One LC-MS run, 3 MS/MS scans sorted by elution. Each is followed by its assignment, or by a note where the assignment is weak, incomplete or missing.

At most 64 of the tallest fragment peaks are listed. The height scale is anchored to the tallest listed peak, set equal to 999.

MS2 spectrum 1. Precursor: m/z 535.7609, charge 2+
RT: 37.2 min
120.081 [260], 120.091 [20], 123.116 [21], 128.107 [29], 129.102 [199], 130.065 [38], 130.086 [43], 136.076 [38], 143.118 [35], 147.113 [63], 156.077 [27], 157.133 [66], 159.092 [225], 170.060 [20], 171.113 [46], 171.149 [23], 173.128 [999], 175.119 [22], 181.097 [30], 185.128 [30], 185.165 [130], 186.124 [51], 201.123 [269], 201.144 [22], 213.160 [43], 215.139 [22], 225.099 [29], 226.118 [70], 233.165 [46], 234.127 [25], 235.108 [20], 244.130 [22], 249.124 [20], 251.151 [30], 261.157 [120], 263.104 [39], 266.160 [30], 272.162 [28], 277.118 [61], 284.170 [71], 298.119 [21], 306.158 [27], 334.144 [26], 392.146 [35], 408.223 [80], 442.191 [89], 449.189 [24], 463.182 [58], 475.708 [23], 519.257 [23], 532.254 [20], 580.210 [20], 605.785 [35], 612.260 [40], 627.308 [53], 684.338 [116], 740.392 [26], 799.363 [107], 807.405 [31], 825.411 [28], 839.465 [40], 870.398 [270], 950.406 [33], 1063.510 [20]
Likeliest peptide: SLADFEFNK (probable)
Theoretical neutral mass: 1069.5080 Da; Mass error: -0.7 ppm; Cleavages seen: 6 of 8; Taxon: Escherichia coli; Observed mass: 1069.507 Da; Stretches of unproven order: S1-L2, F5-E6
Marked peaks: 120.08 [Imm-F], 129.10 [y1-H2O], 130.09 [y1-NH3], 147.11 [y1], 157.13 [LA-CO internal], 173.13 [a2], 185.13 [LA internal], 201.12 [b2], 235.11 [DF-CO internal], 244.13 [y2-NH3], 249.12 [FE-CO internal], 261.16 [y2], 263.10 [DF internal], 272.16 [b3], 277.12 [FE internal], 392.15 [DFE internal], 408.22 [y3], 463.18 [ADFE internal], 519.26 [y4-H2O], 684.34 [y5], 799.36 [y6], 870.40 [y7]

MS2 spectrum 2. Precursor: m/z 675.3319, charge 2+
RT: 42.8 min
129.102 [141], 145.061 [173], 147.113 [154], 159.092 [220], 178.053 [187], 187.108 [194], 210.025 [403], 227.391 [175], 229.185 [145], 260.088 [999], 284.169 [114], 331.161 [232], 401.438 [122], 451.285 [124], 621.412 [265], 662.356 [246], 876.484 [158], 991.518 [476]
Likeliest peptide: no reliable match
Observed mass: 1348.649 Da

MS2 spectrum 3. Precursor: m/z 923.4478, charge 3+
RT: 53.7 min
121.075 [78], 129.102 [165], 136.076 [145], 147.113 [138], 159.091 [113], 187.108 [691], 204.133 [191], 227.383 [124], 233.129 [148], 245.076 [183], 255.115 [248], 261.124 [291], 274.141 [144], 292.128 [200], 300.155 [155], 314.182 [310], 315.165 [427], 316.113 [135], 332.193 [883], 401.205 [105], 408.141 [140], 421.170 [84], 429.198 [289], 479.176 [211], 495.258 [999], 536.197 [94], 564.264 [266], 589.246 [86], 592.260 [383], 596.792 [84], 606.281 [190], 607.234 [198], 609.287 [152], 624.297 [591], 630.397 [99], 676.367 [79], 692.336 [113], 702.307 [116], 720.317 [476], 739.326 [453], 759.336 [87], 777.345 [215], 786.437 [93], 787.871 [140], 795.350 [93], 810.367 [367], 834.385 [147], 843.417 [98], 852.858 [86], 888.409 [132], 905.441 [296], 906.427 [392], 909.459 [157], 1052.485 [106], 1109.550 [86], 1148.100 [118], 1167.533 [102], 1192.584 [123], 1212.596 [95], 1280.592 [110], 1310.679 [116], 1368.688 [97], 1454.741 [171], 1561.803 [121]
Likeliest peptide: unassigned
Observed mass: 2767.322 Da

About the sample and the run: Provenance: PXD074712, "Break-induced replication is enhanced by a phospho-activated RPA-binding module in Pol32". Species listed for the study: Escherichia coli and Saccharomyces cerevisiae. Sample conditions: material: recombinant Trx-Pol32 RBM (aa 248-264) fusion protein expressed in E. coli; treatment: in vitro kinase reaction with TAP-tagged Cdc7. Proteolytic enzyme: trypsin. Mass spectrometer Orbitrap Exploris 480, fragmentation HCD.